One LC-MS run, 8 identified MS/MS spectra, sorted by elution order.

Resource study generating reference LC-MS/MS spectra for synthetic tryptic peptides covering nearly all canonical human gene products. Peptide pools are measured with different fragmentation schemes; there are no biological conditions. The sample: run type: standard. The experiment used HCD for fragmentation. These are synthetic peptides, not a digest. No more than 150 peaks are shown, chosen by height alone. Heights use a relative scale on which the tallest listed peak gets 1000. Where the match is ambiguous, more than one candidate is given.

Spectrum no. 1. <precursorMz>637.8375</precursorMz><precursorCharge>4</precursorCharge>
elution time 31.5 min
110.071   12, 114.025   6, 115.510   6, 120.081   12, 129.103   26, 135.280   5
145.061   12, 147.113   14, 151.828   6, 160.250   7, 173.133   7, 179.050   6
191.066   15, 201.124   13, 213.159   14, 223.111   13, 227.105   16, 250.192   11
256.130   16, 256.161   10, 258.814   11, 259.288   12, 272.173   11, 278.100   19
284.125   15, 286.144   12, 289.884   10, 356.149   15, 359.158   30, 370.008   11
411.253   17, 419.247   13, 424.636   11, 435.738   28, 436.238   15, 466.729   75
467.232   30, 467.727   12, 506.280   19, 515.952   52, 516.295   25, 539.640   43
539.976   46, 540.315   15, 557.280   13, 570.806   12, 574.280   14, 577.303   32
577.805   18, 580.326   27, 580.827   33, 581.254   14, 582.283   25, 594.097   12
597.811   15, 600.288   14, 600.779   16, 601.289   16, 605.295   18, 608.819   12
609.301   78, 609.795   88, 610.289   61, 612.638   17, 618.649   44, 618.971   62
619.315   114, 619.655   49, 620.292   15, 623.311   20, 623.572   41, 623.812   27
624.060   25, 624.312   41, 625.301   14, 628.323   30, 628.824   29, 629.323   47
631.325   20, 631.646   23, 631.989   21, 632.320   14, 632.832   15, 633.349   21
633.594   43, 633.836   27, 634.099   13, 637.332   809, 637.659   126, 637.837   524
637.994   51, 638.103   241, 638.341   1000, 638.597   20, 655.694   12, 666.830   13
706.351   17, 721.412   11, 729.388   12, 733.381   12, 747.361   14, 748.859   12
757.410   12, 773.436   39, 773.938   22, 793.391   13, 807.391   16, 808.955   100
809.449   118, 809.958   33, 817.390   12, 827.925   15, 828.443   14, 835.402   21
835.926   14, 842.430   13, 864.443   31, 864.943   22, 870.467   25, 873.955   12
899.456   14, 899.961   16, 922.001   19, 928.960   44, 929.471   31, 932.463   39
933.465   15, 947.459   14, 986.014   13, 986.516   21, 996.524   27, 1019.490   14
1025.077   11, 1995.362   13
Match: HLKSLLEGSQRPQAAPEEASFPR
Est. probability: 0.90
Mods: none; Neutral mass: 2547.321 Da; Order taken from the database: H1-L6, S9-A14, P22-R23
Ion assignments: 110.07 -> immonium H; 120.08 -> immonium F; 272.17 -> y2; 356.15 -> internal PEE; 411.25 -> b7++; 419.25 -> y3; 466.73 -> y8++; 467.23 -> y8++ 13C; 506.28 -> y4; 515.95 -> b14+++; 539.64 -> b15+++; 539.98 -> b15+++ 13C; 540.32 -> b15+++ 13C2; 577.30 -> y5; 633.35 -> parent-H2O++++; 633.59 -> parent-NH3++++; 706.35 -> y6; 729.39 -> b13-NH3++; 773.44 -> b14++; 773.94 -> b14++ 13C; 808.96 -> b15++; 809.45 -> b15++ 13C; 809.96 -> b15++ 13C2; 817.39 -> y7-H2O; 835.40 -> y7; 835.93 -> y15++; 864.44 -> y16++; 864.94 -> y16++ 13C; 922.00 -> b17++; 928.96 -> y17++; 932.46 -> y8; 933.47 -> y8 13C; 986.52 -> b18++

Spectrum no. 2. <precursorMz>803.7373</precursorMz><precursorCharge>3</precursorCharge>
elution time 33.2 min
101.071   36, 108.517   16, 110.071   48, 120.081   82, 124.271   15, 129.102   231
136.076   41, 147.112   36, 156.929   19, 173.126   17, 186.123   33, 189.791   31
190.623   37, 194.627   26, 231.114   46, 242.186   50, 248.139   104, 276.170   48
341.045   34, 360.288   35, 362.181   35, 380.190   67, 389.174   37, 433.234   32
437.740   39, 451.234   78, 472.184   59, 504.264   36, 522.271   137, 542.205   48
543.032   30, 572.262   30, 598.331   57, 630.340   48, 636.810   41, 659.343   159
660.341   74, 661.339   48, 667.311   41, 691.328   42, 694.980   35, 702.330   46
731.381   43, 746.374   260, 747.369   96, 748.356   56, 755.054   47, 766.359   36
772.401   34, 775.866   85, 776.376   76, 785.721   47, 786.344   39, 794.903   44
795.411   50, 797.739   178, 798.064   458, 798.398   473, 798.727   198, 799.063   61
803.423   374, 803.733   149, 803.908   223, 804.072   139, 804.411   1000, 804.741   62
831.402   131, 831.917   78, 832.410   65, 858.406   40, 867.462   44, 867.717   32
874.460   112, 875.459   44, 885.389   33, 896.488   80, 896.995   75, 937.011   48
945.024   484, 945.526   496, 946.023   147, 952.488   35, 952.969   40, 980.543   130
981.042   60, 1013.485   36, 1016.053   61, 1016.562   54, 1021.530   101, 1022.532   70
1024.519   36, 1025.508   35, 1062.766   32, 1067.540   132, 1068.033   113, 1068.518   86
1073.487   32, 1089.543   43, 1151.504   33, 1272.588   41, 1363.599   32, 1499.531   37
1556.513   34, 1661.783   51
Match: QFSGSLKPEDAEVFKSPAASGEK
Est. probability: 0.90
Mods: none; Neutral mass: 2408.190 Da; Order taken from the database: Q1-K7, P8-V13, P17-G21
Ion assignments: 101.07 -> a1; 120.08 -> immonium F; 129.10 -> y1-H2O; 147.11 -> y1; 248.14 -> a2; 437.74 -> y9++; 542.21 -> internal PEDAE; 572.26 -> b11-NH3++; 659.34 -> y7; 660.34 -> y7 13C; 661.34 -> y7 13C2; 731.38 -> b7-NH3; 746.37 -> y8; 797.74 -> parent-H2O+++; 798.06 -> parent-NH3+++; 798.40 -> parent-NH3+++ 13C; 798.73 -> parent-NH3+++ 13C2; 799.06 -> parent-NH3+++ 13C3; 803.73 -> parent+++; 804.07 -> parent+++ 13C; 831.40 -> y16++; 874.46 -> y9; 875.46 -> y9 13C; 1021.53 -> y10; 1022.53 -> y10 13C; 1067.54 -> b21++; 1068.03 -> b21++ 13C; 1272.59 -> b12-NH3; 1661.78 -> y16

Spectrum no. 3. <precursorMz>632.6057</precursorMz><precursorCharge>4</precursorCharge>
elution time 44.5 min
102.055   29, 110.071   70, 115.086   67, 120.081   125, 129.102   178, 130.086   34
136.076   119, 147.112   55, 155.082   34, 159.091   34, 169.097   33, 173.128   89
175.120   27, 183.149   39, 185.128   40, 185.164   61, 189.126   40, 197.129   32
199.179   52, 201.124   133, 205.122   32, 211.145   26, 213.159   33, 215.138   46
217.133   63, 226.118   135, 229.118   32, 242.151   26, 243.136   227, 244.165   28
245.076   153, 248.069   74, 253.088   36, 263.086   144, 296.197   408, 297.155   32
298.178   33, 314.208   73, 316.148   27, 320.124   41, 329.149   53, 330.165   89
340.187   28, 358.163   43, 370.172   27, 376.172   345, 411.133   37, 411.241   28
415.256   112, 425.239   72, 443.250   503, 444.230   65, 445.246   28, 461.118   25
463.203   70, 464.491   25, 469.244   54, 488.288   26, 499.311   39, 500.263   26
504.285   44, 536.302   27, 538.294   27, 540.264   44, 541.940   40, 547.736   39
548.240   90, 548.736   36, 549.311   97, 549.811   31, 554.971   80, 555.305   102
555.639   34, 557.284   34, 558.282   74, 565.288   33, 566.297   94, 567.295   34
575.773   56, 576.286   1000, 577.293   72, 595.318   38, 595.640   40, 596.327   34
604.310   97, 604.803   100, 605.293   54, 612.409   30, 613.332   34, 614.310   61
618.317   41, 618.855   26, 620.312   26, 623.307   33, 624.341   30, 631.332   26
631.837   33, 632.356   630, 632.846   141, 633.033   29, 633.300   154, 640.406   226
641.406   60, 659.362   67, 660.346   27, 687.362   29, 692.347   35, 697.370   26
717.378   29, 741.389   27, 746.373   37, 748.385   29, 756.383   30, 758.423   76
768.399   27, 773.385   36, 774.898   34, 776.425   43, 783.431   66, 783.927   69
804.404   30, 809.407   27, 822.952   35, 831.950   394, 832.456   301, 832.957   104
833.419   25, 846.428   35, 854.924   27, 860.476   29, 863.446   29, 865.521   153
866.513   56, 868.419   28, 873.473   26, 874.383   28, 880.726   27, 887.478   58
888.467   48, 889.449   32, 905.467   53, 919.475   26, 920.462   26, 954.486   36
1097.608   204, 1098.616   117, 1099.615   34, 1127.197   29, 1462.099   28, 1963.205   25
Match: KITPSLPQPPGSQVPLEVTFHVR
Est. probability: 0.90
Mods: none; Neutral mass: 2526.394 Da; Order taken from the database: K1-L6, P7-Q8, P10-V14, P15-L16, T19-F20, H21-V22
Ion assignments: 102.06 -> immonium E; 110.07 -> immonium H; 120.08 -> immonium F; 175.12 -> y1; 411.24 -> y3; 549.31 -> y9++; 549.81 -> y9++ 13C; 554.97 -> y15+++; 555.31 -> y15+++ 13C; 555.64 -> y15+++ 13C2; 612.41 -> a6; 640.41 -> b6; 641.41 -> b6 13C; 659.36 -> y5; 758.42 -> y6; 774.90 -> y14-NH3++; 783.43 -> y14++; 783.93 -> y14++ 13C; 822.95 -> y15-H2O++; 831.95 -> y15++; 832.46 -> y15++ 13C; 832.96 -> y15++ 13C2; 865.52 -> b8; 887.48 -> y7; 1097.61 -> y9; 1098.62 -> y9 13C; 1099.62 -> y9 13C2

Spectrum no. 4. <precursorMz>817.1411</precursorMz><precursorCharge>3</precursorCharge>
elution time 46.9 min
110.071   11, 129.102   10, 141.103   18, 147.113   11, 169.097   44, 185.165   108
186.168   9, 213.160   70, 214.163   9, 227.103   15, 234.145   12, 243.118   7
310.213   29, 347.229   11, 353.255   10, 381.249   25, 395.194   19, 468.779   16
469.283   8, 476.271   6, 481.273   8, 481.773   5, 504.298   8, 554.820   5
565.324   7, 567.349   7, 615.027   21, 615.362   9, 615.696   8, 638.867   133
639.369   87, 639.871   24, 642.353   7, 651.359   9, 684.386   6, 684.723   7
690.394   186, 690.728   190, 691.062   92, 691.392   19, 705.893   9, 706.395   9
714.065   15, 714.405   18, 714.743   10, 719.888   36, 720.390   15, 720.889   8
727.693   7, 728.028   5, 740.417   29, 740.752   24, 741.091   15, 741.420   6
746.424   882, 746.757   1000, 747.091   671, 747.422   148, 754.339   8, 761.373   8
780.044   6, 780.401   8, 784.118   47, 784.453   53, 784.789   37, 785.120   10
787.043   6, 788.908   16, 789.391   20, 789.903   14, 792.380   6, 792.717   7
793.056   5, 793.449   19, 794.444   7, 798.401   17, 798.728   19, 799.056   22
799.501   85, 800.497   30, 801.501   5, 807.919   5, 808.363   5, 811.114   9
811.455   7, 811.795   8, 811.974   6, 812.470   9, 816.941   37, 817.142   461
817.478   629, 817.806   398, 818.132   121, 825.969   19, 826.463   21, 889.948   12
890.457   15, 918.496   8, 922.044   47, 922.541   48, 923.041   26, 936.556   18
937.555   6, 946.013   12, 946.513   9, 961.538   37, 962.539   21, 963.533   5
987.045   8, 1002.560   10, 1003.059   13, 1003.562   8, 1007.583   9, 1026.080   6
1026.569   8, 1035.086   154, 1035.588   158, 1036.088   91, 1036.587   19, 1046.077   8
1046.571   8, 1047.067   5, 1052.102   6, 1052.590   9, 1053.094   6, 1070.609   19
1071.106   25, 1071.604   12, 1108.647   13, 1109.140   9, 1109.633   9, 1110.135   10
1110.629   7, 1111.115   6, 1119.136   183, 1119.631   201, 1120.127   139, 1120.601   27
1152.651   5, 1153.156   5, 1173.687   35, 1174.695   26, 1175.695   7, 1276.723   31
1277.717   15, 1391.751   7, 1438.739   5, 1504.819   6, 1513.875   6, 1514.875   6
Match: VLPAPEPLKLDPATAHPLLELSK
Est. probability: 0.99
Mods: none; Neutral mass: 2448.401 Da; Order taken from the database: P5-E6, P7-K9, P12-A13, P17-L19
Ion assignments: 110.07 -> immonium H; 129.10 -> y1-H2O; 147.11 -> y1; 185.17 -> a2; 186.17 -> a2 13C; 213.16 -> b2; 214.16 -> b2 13C; 234.15 -> y2; 310.21 -> b3; 347.23 -> y3; 353.26 -> a4; 381.25 -> b4; 395.19 -> internal PAPE; 468.78 -> y8++; 469.28 -> y8++ 13C; 476.27 -> y4; 504.30 -> y9++; 554.82 -> y10++; 567.35 -> internal PLKLD; 638.87 -> y12++; 639.37 -> y12++ 13C; 639.87 -> y12++ 13C2; 746.42 -> y21+++; 746.76 -> y21+++ 13C; 747.09 -> y21+++ 13C2; 747.42 -> y21+++ 13C3; 784.12 -> y22+++; 784.45 -> y22+++ 13C; 784.79 -> y22+++ 13C2; 785.12 -> y22+++ 13C3; 799.50 -> y7; 800.50 -> y7 13C; 801.50 -> y7 13C2; 817.14 -> parent+++; 817.48 -> parent+++ 13C; 817.81 -> parent+++ 13C2; 825.97 -> b16++; 826.46 -> b16++ 13C; 922.04 -> y17++; 922.54 -> y17++ 13C; 923.04 -> y17++ 13C2; 936.56 -> y8; 937.56 -> y8 13C; 1007.58 -> y9; 1026.08 -> y19-H2O++; 1026.57 -> y19-NH3++; 1035.09 -> y19++; 1035.59 -> y19++ 13C; 1036.09 -> y19++ 13C2; 1036.59 -> y19++ 13C3; 1052.10 -> b20++; 1070.61 -> y20++; 1071.11 -> y20++ 13C; 1071.60 -> y20++ 13C2; 1108.65 -> y10; 1119.14 -> y21++; 1119.63 -> y21++ 13C; 1120.13 -> y21++ 13C2; 1173.69 -> b11; 1174.70 -> b11 13C; 1175.70 -> b11 13C2; 1276.72 -> y12; 1277.72 -> y12 13C; 1391.75 -> y13; 1504.82 -> y14; 1513.88 -> b15; 1514.88 -> b15 13C

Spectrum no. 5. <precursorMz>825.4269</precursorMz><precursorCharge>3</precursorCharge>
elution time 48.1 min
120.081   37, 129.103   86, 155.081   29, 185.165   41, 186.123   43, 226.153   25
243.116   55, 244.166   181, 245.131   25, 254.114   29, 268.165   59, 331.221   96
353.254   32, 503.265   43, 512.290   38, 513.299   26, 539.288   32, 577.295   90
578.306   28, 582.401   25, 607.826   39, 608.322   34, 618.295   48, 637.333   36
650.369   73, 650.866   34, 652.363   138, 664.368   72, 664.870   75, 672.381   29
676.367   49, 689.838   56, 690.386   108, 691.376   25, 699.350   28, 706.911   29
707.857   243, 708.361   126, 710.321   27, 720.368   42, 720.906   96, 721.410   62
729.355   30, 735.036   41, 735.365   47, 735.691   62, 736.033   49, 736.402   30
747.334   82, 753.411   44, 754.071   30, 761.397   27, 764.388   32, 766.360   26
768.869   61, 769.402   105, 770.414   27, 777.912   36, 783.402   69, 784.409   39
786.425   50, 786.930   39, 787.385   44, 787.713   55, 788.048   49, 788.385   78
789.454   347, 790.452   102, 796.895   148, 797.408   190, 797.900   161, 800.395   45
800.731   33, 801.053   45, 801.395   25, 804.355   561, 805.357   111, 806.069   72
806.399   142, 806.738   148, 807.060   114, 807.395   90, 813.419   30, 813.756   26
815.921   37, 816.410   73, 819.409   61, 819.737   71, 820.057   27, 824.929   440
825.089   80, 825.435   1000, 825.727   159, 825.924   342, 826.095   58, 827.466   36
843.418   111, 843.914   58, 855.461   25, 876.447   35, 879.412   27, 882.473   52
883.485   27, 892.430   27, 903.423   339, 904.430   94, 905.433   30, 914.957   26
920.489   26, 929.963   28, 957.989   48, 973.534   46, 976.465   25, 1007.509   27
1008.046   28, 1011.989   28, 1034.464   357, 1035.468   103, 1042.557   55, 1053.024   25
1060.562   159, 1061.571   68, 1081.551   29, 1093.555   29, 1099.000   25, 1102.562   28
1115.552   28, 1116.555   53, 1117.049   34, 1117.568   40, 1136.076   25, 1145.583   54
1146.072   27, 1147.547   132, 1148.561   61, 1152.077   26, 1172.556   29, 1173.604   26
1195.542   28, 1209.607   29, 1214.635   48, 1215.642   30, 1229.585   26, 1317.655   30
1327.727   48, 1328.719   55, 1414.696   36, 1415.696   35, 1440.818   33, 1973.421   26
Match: VLGKDYLPSSPGLLMVGEDMQPK
Est. probability: 0.99
Mods: none; Neutral mass: 2473.259 Da; Order taken from the database: V1-Y6, P8-S9, M20-Q21, P22-K23
Ion assignments: 129.10 -> y1-H2O; 155.08 -> internal PG; 185.17 -> a2; 186.12 -> internal GK; 226.15 -> y2-H2O; 244.17 -> y2; 245.13 -> internal LM; 268.17 -> internal PGL; 503.27 -> y4; 512.29 -> internal PGLLM; 607.83 -> b12++; 608.32 -> b12++ 13C; 618.30 -> y5; 664.37 -> b13++; 664.87 -> b13++ 13C; 676.37 -> b6; 699.35 -> y13-NH3++; 707.86 -> y13++; 708.36 -> y13++ 13C; 720.91 -> b14++; 721.41 -> b14++ 13C; 747.33 -> y6; 777.91 -> b15-NH3++; 786.43 -> b15++; 786.93 -> b15++ 13C; 789.45 -> b7; 790.45 -> b7 13C; 804.36 -> y7; 805.36 -> y7 13C; 843.42 -> y16++; 843.91 -> y16++ 13C; 855.46 -> b17-H2O++; 903.42 -> y8; 904.43 -> y8 13C; 905.43 -> y8 13C2; 920.49 -> b18-NH3++; 973.53 -> b9; 1034.46 -> y9; 1035.47 -> y9 13C; 1042.56 -> b10-H2O; 1060.56 -> b10; 1061.57 -> b10 13C; 1147.55 -> y10; 1214.64 -> b12; 1215.64 -> b12 13C; 1317.66 -> y12; 1327.73 -> b13; 1328.72 -> b13 13C; 1414.70 -> y13; 1415.70 -> y13 13C; 1440.82 -> b14

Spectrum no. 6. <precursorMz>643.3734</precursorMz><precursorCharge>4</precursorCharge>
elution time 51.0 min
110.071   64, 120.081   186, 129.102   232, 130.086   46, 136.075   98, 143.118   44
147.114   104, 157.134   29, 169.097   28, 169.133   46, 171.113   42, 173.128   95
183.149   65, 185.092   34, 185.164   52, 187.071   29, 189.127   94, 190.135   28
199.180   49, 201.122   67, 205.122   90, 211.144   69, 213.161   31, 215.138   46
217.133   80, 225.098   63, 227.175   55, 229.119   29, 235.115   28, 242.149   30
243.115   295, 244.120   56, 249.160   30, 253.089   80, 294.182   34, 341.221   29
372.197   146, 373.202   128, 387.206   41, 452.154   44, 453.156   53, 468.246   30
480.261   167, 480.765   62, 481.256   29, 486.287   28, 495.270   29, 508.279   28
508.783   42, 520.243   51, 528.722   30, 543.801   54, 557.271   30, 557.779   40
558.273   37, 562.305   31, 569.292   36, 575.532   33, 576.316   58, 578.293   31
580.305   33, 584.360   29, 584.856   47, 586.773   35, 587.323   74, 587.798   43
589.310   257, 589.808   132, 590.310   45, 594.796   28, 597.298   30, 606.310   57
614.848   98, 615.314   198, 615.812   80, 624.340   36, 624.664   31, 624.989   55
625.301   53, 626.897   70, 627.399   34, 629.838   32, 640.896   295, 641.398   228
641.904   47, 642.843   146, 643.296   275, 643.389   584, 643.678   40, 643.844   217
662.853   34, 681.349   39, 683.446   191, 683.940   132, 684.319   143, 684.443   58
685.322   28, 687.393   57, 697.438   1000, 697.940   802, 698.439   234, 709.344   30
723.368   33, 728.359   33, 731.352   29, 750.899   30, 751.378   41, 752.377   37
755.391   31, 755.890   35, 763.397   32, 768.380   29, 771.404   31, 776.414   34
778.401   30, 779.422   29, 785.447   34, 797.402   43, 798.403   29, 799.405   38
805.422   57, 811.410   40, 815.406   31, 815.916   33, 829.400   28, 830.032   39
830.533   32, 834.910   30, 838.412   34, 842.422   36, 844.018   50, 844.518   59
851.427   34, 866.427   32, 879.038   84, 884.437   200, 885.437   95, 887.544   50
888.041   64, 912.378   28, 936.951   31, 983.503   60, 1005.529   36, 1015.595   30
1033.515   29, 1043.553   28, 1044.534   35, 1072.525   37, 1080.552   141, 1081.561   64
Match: RVFGLLERPVLLPPVSIDTASYK
Est. probability: 0.90
Mods: none; Neutral mass: 2569.464 Da; Order taken from the database: R1-R8, P9-V10, A20-Y22
Ion assignments: 120.08 -> b2-NH3++; 129.10 -> y1-H2O; 130.09 -> y1-NH3; 136.08 -> immonium Y; 147.11 -> y1; 294.18 -> internal PPV; 468.25 -> y4; 486.29 -> b8++; 569.29 -> y5; 580.31 -> y11-H2O++; 584.36 -> b10++; 589.31 -> y11++; 589.81 -> y11++ 13C; 590.31 -> y11++ 13C2; 640.90 -> b11++; 641.40 -> b11++ 13C; 641.90 -> b11++ 13C2; 684.32 -> y6; 685.32 -> y6 13C; 697.44 -> b12++; 697.94 -> b12++ 13C; 698.44 -> b12++ 13C2; 797.40 -> y7; 798.40 -> y7 13C; 844.02 -> b15++; 844.52 -> b15++ 13C; 866.43 -> y8-H2O; 879.04 -> b16-NH3++; 884.44 -> y8; 885.44 -> y8 13C; 887.54 -> b16++; 888.04 -> b16++ 13C; 983.50 -> y9; 1080.55 -> y10; 1081.56 -> y10 13C

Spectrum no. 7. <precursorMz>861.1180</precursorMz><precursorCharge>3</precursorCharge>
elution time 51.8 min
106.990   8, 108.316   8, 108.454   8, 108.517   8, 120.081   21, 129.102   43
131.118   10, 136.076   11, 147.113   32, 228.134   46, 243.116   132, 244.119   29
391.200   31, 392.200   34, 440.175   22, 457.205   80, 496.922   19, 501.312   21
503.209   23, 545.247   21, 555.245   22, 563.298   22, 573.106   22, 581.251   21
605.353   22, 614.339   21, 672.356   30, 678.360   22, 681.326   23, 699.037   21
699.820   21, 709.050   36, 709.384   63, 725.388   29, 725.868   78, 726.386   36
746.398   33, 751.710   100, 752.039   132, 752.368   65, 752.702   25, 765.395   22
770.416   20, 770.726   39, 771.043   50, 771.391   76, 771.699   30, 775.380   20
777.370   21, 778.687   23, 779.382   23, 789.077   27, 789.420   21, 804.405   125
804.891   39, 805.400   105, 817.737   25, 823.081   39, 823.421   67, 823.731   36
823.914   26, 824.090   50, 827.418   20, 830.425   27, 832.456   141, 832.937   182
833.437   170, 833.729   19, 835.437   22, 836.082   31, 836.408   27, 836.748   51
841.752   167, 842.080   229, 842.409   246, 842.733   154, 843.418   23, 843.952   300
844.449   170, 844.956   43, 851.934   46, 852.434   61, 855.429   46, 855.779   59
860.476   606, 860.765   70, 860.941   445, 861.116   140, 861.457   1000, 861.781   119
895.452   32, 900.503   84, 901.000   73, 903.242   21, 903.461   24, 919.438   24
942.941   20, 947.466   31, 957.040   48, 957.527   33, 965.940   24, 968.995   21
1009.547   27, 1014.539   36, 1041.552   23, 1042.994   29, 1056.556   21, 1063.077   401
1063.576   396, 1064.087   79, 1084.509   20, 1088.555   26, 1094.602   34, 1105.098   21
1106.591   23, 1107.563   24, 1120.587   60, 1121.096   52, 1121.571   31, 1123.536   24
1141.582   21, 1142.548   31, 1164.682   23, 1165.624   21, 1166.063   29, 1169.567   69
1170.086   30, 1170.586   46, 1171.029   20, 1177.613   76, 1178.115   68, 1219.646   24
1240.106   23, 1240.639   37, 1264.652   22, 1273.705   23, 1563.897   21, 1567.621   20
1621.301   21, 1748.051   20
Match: INNDPDLLPNITLGARILDTC[Carbamidomethyl]SR
Est. probability: 0.90
Mods: carbamidomethylation on C21; Neutral mass: 2580.332 Da; Order taken from the database: P9-I11, T12-R23
Ion assignments: 228.13 -> b2; 440.18 -> b4-NH3; 457.21 -> b4; 823.42 -> y22+++; 835.44 -> y15-NH3++; 843.95 -> y15++; 844.45 -> y15++ 13C; 844.96 -> y15++ 13C2; 861.12 -> parent+++; 895.45 -> b8; 900.50 -> y16++; 901.00 -> y16++ 13C; 957.04 -> y17++; 1014.54 -> y18++; 1063.08 -> y19++; 1063.58 -> y19++ 13C; 1120.59 -> y20++; 1121.10 -> y20++ 13C; 1177.61 -> y21++; 1178.12 -> y21++ 13C; 1219.65 -> b11

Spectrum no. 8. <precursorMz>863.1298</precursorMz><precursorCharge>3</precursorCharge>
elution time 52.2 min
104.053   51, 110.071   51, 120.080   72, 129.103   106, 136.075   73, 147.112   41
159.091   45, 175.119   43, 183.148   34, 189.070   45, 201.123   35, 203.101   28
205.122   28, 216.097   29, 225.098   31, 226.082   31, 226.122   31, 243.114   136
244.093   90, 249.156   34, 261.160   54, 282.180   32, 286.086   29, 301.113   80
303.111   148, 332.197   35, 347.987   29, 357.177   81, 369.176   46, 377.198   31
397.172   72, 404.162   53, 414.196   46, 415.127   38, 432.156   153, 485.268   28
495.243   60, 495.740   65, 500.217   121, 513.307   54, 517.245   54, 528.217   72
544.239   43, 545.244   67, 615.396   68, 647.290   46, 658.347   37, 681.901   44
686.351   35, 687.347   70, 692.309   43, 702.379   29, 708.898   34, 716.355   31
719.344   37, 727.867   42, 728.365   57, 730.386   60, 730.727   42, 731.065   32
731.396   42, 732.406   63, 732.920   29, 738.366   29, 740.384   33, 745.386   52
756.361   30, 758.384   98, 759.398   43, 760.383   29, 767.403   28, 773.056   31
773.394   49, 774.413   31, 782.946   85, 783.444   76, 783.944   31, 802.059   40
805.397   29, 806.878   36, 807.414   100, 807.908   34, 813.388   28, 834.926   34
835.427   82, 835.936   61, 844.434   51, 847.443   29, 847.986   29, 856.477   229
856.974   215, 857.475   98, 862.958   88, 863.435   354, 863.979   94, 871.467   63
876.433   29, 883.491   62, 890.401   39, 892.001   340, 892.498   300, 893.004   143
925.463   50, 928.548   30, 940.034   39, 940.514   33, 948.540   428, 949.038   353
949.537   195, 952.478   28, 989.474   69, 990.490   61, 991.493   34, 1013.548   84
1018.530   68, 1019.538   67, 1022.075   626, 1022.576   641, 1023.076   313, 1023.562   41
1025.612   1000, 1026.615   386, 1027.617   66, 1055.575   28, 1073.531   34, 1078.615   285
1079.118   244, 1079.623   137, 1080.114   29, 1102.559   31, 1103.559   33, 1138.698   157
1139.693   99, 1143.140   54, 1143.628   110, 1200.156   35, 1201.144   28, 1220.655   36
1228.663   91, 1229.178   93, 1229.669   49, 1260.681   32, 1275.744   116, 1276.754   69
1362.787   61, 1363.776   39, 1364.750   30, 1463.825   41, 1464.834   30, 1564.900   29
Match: MGNELFLAFTTSHLPLAEQKLAR
Est. probability: 0.99
Mods: none; Neutral mass: 2586.368 Da; Order taken from the database: L16-E18, Q19-A22
Ion assignments: 104.05 -> immonium M; 110.07 -> immonium H; 120.08 -> immonium F; 175.12 -> y1; 189.07 -> b2; 203.10 -> internal TT; 216.10 -> internal NE-CO; 225.10 -> internal SH; 226.08 -> internal NE-H2O; 244.09 -> internal NE; 261.16 -> internal LF; 282.18 -> internal PLA; 286.09 -> b3-NH3; 301.11 -> internal GNE; 303.11 -> b3; 332.20 -> internal FLA; 357.18 -> internal NEL; 404.16 -> a4; 414.20 -> internal GNEL; 415.13 -> b4-NH3; 432.16 -> b4; 513.31 -> y9++; 517.25 -> a5; 528.22 -> b5-NH3; 545.24 -> b5; 615.40 -> y5; 681.90 -> y12++; 692.31 -> b6; 782.95 -> y14++; 783.44 -> y14++ 13C; 783.94 -> y14++ 13C2; 805.40 -> b7; 856.48 -> y15++; 856.97 -> y15++ 13C; 857.48 -> y15++ 13C2; 876.43 -> b8; 883.49 -> y16-NH3++; 892.00 -> y16++; 892.50 -> y16++ 13C; 893.00 -> y16++ 13C2; 928.55 -> y8; 940.03 -> y17-NH3++; 948.54 -> y17++; 949.04 -> y17++ 13C; 949.54 -> y17++ 13C2; 1013.55 -> y18-NH3++; 1022.08 -> y18++; 1022.58 -> y18++ 13C; 1023.08 -> y18++ 13C2; 1025.61 -> y9; 1026.62 -> y9 13C; 1027.62 -> y9 13C2; 1078.62 -> y19++; 1079.12 -> y19++ 13C; 1079.62 -> y19++ 13C2; 1138.70 -> y10; 1139.69 -> y10 13C; 1143.14 -> y20++; 1200.16 -> y21++; 1228.66 -> y22++; 1275.74 -> y11; 1276.75 -> y11 13C; 1362.79 -> y12; 1463.83 -> y13; 1464.83 -> y13 13C; 1564.90 -> y14